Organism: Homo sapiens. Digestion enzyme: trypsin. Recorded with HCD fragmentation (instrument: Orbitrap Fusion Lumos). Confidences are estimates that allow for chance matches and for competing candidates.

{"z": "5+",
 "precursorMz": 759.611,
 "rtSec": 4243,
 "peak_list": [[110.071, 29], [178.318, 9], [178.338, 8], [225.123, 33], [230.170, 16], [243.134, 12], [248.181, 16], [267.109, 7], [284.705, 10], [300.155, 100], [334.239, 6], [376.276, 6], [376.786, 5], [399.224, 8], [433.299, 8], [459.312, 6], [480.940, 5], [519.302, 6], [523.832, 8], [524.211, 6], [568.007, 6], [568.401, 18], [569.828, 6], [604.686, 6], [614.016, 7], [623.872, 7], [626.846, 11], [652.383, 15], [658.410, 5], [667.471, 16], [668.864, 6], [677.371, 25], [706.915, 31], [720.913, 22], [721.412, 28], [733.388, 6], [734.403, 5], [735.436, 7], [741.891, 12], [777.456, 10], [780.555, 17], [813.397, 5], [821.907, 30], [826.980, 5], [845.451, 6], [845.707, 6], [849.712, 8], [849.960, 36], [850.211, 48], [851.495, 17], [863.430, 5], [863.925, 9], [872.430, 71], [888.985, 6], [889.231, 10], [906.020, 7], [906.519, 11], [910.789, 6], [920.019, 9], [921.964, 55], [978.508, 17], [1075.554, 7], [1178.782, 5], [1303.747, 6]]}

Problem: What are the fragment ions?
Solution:
300.155  b3
872.430  y13 2+
921.964  y14 2+
225.123  b2-H2O
821.907  y12 2+
110.071  immonium H
677.371  y10 2+
568.401  int PIK(+229.16)
780.555  int PIK(+229.16)VL
851.495  b14 2+
978.508  y15 2+
230.170  whole tag
667.471  int VPIK(+229.16)
741.891  y11 2+
243.134  b2
626.846  y9 2+
863.925  y13-NH3 2+
920.019  b15 2+
433.299  y2
399.224  b4
1075.554  y17 2+
267.109  int HE
735.436  y4-NH3
668.864  y10-NH3 2+
569.828  y8 2+
376.276  y1
519.302  y7 2+
1178.782  b9
863.430  y13-H2O 2+
813.397  y12-NH3 2+

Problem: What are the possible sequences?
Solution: (+42.01)-SIGVPIK(+229.16)VLHEAEGHIVTC(+57.02)ETNTGEVYRGK(+229.16) (0.99)

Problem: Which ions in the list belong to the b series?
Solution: b2, b3, b4, b9, b14 and b15.